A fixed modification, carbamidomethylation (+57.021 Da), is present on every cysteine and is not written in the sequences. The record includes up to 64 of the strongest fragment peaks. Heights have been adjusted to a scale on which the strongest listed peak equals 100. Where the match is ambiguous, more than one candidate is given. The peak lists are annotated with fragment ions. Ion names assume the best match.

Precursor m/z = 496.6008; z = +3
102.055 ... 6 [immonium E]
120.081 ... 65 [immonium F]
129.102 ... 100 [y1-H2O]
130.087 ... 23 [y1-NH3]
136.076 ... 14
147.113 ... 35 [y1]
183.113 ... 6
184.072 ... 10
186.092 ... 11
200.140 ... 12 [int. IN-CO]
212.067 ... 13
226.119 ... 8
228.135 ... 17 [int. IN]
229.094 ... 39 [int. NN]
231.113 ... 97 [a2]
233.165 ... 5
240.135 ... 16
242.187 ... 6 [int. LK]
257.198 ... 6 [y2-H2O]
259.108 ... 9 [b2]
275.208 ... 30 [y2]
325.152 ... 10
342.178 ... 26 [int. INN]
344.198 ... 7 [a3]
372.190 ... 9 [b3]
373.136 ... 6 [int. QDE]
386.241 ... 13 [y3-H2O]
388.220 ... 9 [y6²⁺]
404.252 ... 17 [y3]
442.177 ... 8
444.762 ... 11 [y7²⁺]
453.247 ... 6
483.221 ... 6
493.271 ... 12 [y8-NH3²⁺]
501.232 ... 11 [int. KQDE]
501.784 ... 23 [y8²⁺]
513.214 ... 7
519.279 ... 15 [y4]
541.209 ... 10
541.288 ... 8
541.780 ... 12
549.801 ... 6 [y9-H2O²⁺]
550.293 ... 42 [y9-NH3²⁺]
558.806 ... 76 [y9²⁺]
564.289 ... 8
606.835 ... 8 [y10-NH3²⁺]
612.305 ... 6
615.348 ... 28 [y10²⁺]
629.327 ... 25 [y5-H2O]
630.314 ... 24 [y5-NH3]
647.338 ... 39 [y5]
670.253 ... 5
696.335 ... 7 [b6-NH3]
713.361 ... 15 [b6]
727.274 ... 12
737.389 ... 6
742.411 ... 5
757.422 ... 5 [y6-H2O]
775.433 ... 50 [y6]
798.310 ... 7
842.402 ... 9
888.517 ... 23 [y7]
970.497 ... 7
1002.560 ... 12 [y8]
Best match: [Glu->pyro-Glu]-EFINNLKQDEKK
Confidence: firm
Calculated monoisotopic mass: 1486.7780 Da
Matched intensity: 82%
Bond coverage: 10 of 11
Observed mass: 1486.781 Da

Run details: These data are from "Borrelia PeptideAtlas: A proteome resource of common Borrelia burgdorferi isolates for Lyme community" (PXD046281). Organism(s): Borreliella burgdorferi. Conditions of this sample: run type: fraction series; strain: B31-5A4; extract: total proteome, high pH reversed-phase fractionation; fraction: fraction 12.